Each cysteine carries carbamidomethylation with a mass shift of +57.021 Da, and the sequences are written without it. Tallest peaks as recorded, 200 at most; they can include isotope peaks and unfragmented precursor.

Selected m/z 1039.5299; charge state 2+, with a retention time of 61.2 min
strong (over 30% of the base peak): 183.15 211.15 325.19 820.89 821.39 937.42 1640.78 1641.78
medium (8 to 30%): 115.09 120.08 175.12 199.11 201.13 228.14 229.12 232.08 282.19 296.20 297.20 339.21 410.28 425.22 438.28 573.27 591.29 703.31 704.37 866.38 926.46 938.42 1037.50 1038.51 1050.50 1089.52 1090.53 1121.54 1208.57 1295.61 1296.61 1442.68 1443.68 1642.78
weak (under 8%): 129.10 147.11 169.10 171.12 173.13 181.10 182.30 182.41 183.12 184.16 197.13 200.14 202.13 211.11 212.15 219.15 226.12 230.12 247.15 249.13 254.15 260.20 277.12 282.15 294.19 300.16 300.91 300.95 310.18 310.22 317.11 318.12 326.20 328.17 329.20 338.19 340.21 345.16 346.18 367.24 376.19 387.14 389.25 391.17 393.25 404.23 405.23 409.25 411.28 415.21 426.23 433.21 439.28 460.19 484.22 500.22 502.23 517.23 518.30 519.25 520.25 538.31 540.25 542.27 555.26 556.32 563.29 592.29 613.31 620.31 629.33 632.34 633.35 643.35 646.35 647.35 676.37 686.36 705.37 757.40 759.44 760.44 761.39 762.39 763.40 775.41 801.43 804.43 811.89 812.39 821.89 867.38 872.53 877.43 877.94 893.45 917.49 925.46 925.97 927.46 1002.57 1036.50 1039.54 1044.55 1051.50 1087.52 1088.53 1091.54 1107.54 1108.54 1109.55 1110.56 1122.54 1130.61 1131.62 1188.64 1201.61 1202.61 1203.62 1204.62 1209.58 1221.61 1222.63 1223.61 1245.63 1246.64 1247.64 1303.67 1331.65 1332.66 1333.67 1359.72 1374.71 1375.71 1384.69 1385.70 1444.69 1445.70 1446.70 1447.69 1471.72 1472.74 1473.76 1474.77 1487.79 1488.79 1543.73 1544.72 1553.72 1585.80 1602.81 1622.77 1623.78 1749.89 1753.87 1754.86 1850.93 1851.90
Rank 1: AGVPIPTFSSAIAYYDSYR
Assignment confidence: 99%
Also possible: none found
Theoretical neutral mass: 2077.0157 Da
Precursor mass error: +14.2 ppm
Bonds covered: 16 of 18
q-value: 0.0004
Observed mass: 2077.045 Da
Peak labels:
y1: 175.12
y2: 338.19
y3: 425.22
y4: 540.25
y5: 703.31
y6: 866.38
y7: 937.42
y8: 1050.50
y9: 1121.54
y10: 1208.57
y11: 1295.61
y12: 1442.68
y13: 1543.73
y14: 1640.78
y14^2: 820.89
y15: 1753.87
y15^2: 877.43
y16: 1850.93
y16^2: 925.97
b3: 228.14
b4: 325.19
b5: 438.28
y14-H2O: 1622.77
y14-H2O^2: 811.89
a3: 200.14
a4: 297.20
a5: 410.28
int PT-CO: 171.12
int PT-H2O: 181.10
int PI-CO: 183.15
int VP: 197.13
int PT: 199.11
int PI: 211.15
int TF: 249.13
int GVP: 254.15
int VPI: 310.22
int PTF-H2O: 328.17
int PTF: 346.18
int GVPI: 367.24
int PIPT: 409.25
int PTFS: 433.21
int PTFSS: 520.25
int PIPTF: 556.32
int PTFSSA: 591.29
int PIPTFS: 643.35
imm. F: 120.08
int PI-CO isotope: 184.16
int PI isotope: 212.15
b4 isotope: 326.20
a5 isotope: 411.28
b5 isotope: 439.28
int PTFSSA isotope: 592.29
y14-H2O^2 isotope: 812.39
y14^2 isotope: 821.39
y14^2 2nd isotope: 821.89
y6 isotope: 867.38
y16^2 isotope: 926.46
y7 isotope: 938.42
y8 isotope: 1051.50
y9 isotope: 1122.54
y10 isotope: 1209.58
y11 isotope: 1296.61
y12 isotope: 1443.68
y12 2nd isotope: 1444.69
y12 3rd isotope: 1445.70
y14-H2O isotope: 1623.78
y14 isotope: 1641.78
y14 2nd isotope: 1642.78
y15 isotope: 1754.86
Another precursor seems to contribute: EVVFENLDEELLQEELK [z=2] - y1 147.11, b2 229.12, y2 260.20, y3 389.25, y5 646.35, y6 759.44, y9 1130.61, y10 1245.63

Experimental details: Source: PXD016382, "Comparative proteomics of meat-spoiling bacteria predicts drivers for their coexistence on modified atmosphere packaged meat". Recorded for this sample: material: bacterial cells; medium: meat simulation medium; time: exponential growth phase. Proteolytic enzyme: trypsin. Instrument and fragmentation method: Q Exactive HF-X, HCD.